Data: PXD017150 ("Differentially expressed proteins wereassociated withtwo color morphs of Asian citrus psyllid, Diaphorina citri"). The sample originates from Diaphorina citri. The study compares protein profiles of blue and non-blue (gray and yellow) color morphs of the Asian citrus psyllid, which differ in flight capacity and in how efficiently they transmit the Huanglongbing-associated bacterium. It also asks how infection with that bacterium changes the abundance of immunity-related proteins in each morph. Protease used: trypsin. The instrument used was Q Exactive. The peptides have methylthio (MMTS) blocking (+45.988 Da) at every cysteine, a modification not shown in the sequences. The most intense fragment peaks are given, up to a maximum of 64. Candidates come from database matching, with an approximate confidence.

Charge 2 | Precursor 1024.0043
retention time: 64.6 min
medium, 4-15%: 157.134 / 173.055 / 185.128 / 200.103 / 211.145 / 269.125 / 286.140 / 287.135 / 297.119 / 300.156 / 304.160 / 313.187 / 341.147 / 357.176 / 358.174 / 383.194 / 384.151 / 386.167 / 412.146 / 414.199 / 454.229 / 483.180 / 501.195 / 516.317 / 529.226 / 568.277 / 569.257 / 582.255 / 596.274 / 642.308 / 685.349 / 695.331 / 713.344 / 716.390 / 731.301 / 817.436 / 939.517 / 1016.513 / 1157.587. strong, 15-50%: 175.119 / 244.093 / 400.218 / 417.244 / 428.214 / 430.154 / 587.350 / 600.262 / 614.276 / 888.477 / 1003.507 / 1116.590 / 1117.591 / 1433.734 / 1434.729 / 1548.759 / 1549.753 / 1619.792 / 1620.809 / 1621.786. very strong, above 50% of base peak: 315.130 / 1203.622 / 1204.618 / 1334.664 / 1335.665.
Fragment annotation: a2 (157.134); internal-DG (173.055); y1 (175.119); b2 (185.128); internal-GAA (200.103); internal-ADG (244.093); internal-ADV (286.140); y2-NH3 (287.135); b3 (300.156); y2 (304.160); internal-ADGA (315.130); b4 (357.176); y3-NH3 (400.218); y3 (417.244); b5 (428.214); y4 (516.317); y5 (587.350); b7-H2O (596.274); b7 (614.276); a8 (685.349); b8-H2O (695.331); b8 (713.344); y6 (716.390); y7 (817.436); y8 (888.477); y9 (1003.507); y10 (1116.590); y10 13C (1117.591); y11 (1203.622); y11 13C (1204.618); y12 (1334.664); y12 13C (1335.665); y13 (1433.734); y13 13C (1434.729); y14 (1548.759); y14 13C (1549.753); y15 (1619.792); y15 13C (1620.809)
Peptide candidates:
#1 IADGAADVMSLDATEAVLER 99%
Chemical formula: C85H143N23O33S | Theoretical neutral mass: 2045.9939 Da | Precursor error: +0.1 ppm | Intensity explained: 81% | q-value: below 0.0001 | Protein: Transferrin (LOC103507786, A0A3Q0IQ04) | Neutral mass: 2045.994 Da